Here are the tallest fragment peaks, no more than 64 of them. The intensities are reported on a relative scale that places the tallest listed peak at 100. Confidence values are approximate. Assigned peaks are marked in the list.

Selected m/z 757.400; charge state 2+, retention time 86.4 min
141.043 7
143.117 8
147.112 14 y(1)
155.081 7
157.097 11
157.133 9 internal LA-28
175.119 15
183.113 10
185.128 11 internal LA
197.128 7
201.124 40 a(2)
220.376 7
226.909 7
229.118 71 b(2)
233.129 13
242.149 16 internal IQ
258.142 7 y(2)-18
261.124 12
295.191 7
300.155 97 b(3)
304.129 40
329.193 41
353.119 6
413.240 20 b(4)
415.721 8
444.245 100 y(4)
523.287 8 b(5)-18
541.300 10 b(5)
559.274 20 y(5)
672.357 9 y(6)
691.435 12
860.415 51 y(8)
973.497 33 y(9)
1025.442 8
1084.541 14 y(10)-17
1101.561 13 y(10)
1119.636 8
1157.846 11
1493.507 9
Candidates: {"DLAIQLGMLDPAEK": "99%"}
Calculated mass: 1512.7858 Da; Bond coverage: 9 of 13; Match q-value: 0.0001; Observed mass: 1512.785 Da; Order not shown by the fragments: D1-L2, G7-M8, P11-E13

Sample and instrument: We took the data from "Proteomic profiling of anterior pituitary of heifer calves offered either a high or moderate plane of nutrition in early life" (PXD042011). Sample source (organism): Bos taurus. The sample: material: anterior pituitary; treatment: high plane of nutrition; time: 21 weeks of age. Protein cleavage by trypsin. These are HCD spectra acquired on Q Exactive HF.